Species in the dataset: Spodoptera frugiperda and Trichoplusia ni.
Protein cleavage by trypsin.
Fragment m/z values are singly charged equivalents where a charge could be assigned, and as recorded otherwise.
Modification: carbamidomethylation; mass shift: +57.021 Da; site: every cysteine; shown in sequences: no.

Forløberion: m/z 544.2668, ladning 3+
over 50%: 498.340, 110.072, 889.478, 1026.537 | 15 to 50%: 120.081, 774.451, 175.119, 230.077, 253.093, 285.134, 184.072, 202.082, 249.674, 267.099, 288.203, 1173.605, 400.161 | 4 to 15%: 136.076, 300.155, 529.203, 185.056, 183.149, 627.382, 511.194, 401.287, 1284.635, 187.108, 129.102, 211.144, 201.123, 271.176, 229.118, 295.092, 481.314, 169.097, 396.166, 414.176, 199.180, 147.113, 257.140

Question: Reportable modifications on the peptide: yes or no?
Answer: Negative.

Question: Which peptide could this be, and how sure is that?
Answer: NDVEFHDFEPIIR (0.99)

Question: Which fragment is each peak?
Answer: {"110.072": "Imm-H", "120.081": "Imm-F", "175.119": "y1", "183.149": "int(PI-CO)", "201.123": "int(VE-CO)", "202.082": "a2", "211.144": "int(PI)", "229.118": "int(VE)", "230.077": "b2", "249.674": "y4 2+", "253.093": "int(HD)", "257.140": "int(FH-CO)", "271.176": "y2-NH3", "285.134": "int(FH)", "288.203": "y2", "396.166": "int(EFH-H2O)", "400.161": "int(FHD)", "401.287": "y3", "414.176": "int(EFH)", "481.314": "y4-NH3", "498.340": "y4", "529.203": "int(EFHD)", "627.382": "y5", "774.451": "y6", "889.478": "y7", "1026.537": "y8", "1173.605": "y9", "1284.635": "y10-H2O"}

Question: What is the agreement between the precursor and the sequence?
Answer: Calculated m/z 544.2669 implies an error of -0.1 ppm.

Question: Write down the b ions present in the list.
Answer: b2.

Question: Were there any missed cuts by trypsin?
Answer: It has none.

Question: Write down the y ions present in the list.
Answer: y1, y2, y3, y4, y5, y6, y7, y8 and y9.